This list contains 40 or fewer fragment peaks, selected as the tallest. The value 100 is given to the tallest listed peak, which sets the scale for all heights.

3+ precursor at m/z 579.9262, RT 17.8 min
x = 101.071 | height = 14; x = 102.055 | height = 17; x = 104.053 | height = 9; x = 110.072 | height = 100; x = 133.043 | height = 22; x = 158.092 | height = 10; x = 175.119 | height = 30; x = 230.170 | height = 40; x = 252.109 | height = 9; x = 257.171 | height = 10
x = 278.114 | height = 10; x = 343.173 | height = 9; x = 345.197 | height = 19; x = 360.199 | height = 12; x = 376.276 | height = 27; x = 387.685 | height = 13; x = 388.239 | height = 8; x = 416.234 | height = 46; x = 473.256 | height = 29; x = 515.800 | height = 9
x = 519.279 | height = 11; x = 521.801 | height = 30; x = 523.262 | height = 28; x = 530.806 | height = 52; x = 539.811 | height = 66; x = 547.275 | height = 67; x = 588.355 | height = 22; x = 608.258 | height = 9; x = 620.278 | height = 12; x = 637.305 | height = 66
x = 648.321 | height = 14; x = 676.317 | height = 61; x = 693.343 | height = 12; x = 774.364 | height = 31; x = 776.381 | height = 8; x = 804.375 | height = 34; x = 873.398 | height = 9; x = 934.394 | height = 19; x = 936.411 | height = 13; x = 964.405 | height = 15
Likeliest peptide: (tmt)-DAMEQC(cam)HNYNAR
Conf.: 99%
Alternatives: none
Monoisotopic mass: 1736.7562 Da | Precursor error: +0.3 ppm | Share of listed intensity explained: 74% | Bonds covered: 10 of 11 | Neutral mass: 1736.757 Da | Order not shown by the fragments: N10-A11
Identified fragments:
immonium Q 101.071
immonium E 102.055
immonium M 104.053
immonium H 110.072
immonium C(cam) 133.043
y1-NH3 158.092
y1 175.119
tag ion 230.170
internal-HN 252.109
internal-NY 278.114
y3-NH3 343.173
b1 345.197
y3 360.199
y6++ 387.685
a2 388.239
b2 416.234
a3 519.279
y4 523.262
b3 547.275
b8++ 608.258
y5-NH3 620.278
y5 637.305
a4 648.321
b4 676.317
y6 774.364
a5 776.381
b5 804.375
y7 934.394
a6 936.411
b6 964.405

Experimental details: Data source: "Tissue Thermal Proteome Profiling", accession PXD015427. Source organism: Rattus norvegicus. Protease: trypsin. Instrument = Q Exactive; fragmentation = HCD.